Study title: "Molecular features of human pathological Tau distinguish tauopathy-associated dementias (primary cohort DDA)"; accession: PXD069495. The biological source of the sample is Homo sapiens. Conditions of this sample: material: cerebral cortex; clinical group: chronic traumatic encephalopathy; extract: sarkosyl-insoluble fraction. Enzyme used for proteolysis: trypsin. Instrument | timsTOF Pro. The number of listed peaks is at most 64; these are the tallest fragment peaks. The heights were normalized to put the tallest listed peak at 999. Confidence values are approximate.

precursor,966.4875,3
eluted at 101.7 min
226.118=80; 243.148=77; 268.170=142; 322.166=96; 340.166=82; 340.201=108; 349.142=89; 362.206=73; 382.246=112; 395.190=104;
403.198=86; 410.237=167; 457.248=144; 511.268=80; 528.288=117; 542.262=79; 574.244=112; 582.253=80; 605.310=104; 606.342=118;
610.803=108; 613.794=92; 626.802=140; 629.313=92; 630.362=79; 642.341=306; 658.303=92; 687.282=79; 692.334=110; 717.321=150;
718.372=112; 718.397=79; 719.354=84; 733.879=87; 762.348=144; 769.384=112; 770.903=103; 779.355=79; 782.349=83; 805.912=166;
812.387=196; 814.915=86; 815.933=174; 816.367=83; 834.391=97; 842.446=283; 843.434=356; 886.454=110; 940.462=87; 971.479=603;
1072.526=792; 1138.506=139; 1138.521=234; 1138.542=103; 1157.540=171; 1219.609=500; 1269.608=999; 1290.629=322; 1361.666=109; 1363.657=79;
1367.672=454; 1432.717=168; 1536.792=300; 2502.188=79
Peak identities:
457.248,y3 +YFK
528.288,y4 +A
842.446,y7 +TVN
971.479,y8 +E
1072.526,y9 +T
1219.609,y10 +F
1290.629,y11 +A
1361.666,y12 +A
1432.717,y13 +A
814.915,y15^2 +PV
812.387,b9
940.462,b10 +Q
1269.608,b13 +DTL
1536.792,b16 +PVA
805.912,y15-H2O^2
1363.657,y26-NH3^2
1138.521,b12-H2O
410.237,int PVAAA
Possible peptides: {"GPSPLTMGAQDTLPVAAAFTETVNAYFK": 0.90}
Chemical formula: C131H201N31O41S | Calculated mass: 2896.4317 Da | Mass error: +3.1 ppm | Explained intensity: 49% | Bond coverage: 12 of 27 | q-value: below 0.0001 | Source protein: SH3-containing GRB2-like protein 3-interacting protein 1 (SGIP1, Q9BQI5) | Residues: 548-575 | Species: Homo sapiens | Observed mass: 2896.441 Da | Residues whose order the peaks leave open: G1-A9, D11-L13, P14-V15, T22-N24, Y26-K28